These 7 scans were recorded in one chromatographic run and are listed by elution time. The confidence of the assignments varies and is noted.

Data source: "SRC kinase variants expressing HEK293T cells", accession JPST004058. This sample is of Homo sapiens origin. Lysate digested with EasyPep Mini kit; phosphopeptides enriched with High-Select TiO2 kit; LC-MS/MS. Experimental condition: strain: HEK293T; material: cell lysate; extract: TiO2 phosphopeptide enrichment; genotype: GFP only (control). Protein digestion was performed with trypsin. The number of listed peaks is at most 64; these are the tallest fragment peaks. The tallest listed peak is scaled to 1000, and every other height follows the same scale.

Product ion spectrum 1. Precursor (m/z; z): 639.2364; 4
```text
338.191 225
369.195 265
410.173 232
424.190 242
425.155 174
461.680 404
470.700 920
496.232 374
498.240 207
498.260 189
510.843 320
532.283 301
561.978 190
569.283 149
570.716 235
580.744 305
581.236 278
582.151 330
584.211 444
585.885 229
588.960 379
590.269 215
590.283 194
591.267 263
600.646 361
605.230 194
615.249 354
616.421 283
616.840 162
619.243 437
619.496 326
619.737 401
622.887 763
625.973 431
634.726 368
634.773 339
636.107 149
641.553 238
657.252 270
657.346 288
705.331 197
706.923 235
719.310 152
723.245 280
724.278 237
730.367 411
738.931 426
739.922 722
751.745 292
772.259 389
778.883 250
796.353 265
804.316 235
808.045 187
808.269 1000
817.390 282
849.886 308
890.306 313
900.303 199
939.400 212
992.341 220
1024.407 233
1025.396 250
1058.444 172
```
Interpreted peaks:
461.680	y7-NH3++
584.211	y14+++
590.269	y4+
605.230	y10-NH3++
634.726	p-H2O++++
657.252	y11++
719.310	y5+
804.316	b7+
808.269	b14++
939.400	y7+
Sequence: NSDRSEDGY[Phospho]HSDGDYGEHDYR - fair, 65% / NSDRSEDGYHS[Phospho]DGDYGEHDYR - speculative, 20% / another sequence or form - speculative, 15%
The doubt is over which residue is modified.

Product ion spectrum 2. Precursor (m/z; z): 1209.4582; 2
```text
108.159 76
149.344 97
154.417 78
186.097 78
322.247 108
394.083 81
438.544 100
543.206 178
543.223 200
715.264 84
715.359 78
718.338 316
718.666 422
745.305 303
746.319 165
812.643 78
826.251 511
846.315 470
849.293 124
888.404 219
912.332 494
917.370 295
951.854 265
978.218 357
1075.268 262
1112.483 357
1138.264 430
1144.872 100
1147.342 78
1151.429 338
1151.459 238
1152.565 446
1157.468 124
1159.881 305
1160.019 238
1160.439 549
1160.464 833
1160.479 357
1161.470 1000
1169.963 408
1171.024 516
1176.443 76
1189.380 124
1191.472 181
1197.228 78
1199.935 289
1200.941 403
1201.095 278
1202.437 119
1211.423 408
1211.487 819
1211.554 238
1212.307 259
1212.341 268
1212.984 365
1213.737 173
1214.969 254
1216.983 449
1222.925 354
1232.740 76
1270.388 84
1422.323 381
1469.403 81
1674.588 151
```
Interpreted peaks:
543.223	y5+
846.315	y8+
917.370	y9+
1160.464	p-H3PO4++
1200.941	p-NH3++
1674.588	y16+
Sequence: RDDIEDGDS[Phospho]MISSATSDTGS[Phospho]AK - speculative, 15% / RDDIEDGDS[Phospho]MISSATSDT[Phospho]GSAK - speculative, 10% / RDDIEDGDSMIS[Phospho]SATSDTGS[Phospho]AK - speculative, 10% / RDDIEDGDSMIS[Phospho]SATSDT[Phospho]GSAK - speculative, 5% / another sequence or form - tentative, 60%
The doubt is over which residue is modified.

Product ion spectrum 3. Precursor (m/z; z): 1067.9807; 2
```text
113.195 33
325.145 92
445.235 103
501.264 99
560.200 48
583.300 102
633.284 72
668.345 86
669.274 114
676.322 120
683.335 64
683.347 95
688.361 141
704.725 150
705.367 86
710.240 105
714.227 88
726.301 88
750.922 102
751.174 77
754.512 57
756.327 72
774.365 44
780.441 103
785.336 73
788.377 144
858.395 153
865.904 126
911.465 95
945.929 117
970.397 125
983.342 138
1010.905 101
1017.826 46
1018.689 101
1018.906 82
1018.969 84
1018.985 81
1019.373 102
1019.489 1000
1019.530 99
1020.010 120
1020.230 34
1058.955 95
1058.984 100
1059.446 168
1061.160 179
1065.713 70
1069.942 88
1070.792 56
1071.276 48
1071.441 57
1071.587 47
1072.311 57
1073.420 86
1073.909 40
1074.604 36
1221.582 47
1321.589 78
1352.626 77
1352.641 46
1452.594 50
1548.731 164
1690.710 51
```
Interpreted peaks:
445.235	y5+
676.322	y13++
683.347	y7+
774.365	y15++
911.465	b9-H3PO4+
945.929	b19-H3PO4++
1018.985	p-H3PO4++
1058.984	p-H2O++
1059.446	p-NH3++
1452.594	b13+
1690.710	b15+
Sequence: S[Phospho]VSSFPVPQDNVDTHPGSGK - good, 85% / another sequence or form - speculative, 15%

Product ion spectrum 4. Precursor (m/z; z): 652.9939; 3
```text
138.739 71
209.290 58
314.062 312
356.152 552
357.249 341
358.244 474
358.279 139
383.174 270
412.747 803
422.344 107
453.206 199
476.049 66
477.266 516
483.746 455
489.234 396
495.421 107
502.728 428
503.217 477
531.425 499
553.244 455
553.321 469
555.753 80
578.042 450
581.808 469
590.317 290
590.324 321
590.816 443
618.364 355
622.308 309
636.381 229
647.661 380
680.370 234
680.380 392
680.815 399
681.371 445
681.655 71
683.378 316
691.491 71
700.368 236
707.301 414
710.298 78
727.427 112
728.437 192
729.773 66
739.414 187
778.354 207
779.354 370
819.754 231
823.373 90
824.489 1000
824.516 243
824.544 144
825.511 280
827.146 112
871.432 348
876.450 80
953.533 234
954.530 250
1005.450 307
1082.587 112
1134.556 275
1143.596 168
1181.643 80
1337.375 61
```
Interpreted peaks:
357.249	y3+
412.747	y7++
477.266	y8++
502.728	b10++
581.808	y10-NH3++
590.317	y10++
680.370	b8-H3PO4+
707.301	b7+
710.298	internal PEEPQE
727.427	y6+
778.354	b8+
824.489	y7+
871.432	y16++
953.533	y8+
954.530	y8+ isotope
1082.587	y9+
Sequence: SKS[Phospho]PGLGAPEEPQEIPLK - tentative, 50% / S[Phospho]KSPGLGAPEEPQEIPLK - tentative, 40%
The doubt is over which residue is modified.

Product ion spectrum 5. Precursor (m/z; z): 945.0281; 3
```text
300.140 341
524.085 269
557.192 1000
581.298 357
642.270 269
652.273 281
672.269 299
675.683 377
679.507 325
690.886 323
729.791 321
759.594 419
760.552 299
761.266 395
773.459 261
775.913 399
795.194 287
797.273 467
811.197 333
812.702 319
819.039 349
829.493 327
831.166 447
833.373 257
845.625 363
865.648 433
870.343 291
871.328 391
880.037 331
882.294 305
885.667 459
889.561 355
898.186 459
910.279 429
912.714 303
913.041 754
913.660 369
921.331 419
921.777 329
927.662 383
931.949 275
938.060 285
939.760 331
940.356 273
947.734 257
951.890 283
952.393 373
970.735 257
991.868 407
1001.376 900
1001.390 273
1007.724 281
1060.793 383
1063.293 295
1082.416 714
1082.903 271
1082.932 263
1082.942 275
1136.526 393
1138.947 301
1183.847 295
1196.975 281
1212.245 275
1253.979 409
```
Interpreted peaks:
557.192	b4+
652.273	b5-H2O+
951.890	y16-H3PO4++
952.393	y16-H3PO4++ isotope
991.868	y16-H2O++
1082.416	y17++
1138.947	y18++
1253.979	y20++
Sequence: YYDDIYFDS[Phospho]DS[Phospho]EDEDRAVQVTK - speculative, 30% / YYDDIYFDSDS[Phospho]EDEDRAVQVT[Phospho]K - speculative, 15% / YYDDIYFDS[Phospho]DSEDEDRAVQVT[Phospho]K - speculative, 10% / another sequence or form - tentative, 45%
The doubt is over which residue is modified.

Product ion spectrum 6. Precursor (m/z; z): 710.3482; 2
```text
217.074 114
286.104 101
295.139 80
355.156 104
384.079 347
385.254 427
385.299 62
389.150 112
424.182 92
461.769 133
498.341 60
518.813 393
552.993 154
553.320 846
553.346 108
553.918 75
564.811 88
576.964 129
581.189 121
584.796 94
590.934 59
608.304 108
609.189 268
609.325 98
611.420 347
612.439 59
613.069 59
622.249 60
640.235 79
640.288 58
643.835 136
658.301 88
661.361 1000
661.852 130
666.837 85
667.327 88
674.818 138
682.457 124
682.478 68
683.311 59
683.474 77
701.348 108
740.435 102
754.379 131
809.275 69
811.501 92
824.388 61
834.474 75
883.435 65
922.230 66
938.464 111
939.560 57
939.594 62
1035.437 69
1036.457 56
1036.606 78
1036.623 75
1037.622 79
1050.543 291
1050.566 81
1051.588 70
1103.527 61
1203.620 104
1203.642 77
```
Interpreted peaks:
286.104	b3-H3PO4+
384.079	b3+
385.254	y3+
461.769	y8-NH3++
498.341	y4+
518.813	y9++
553.320	y10-H3PO4++
609.189	b5+
611.420	y5+
661.361	p-H3PO4++
666.837	y11++
682.457	y6+
701.348	p-H2O++
809.275	b7+
811.501	y7+
824.388	b8-H3PO4+
939.560	y8+
1035.437	b9+
1036.623	y9+
1037.622	y9+ isotope
1050.543	b10-H3PO4+
1203.620	y10+
Sequence: SES[Phospho]PQEALLLPR - good, 95%

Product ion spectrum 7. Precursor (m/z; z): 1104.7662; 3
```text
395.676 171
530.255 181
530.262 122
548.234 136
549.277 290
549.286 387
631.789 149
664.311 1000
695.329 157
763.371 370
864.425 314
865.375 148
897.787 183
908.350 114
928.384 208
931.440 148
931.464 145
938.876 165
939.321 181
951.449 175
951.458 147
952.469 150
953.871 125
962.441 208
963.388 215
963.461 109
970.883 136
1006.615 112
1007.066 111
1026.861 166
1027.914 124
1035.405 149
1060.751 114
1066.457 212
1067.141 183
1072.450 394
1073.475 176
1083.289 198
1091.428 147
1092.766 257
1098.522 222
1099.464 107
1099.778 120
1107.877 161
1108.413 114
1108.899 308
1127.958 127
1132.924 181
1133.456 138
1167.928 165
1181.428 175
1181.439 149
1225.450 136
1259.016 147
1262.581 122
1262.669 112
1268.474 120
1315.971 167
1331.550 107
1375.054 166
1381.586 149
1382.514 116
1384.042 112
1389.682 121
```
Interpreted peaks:
549.277	y4+
664.311	y5+
695.329	y11++
763.371	y6+
864.425	y7+
951.449	y8+
1098.522	y9+
1099.464	y18-NH3++
1107.877	b18++
1181.428	b19++
1315.971	b22-H2O++
1382.514	b23++
Sequence: S[Phospho]AVHYDEESGSEEET[Phospho]LQYFSTVDPNYR - speculative, 15% / S[Phospho]AVHYDEES[Phospho]GSEEETLQYFSTVDPNYR - speculative, 15% / S[Phospho]AVHYDEESGS[Phospho]EEETLQYFSTVDPNYR - speculative, 15% / S[Phospho]AVHYDEESGSEEETLQY[Phospho]FSTVDPNYR - speculative, 10% / another sequence or form - tentative, 45%
The doubt is over which residue is modified.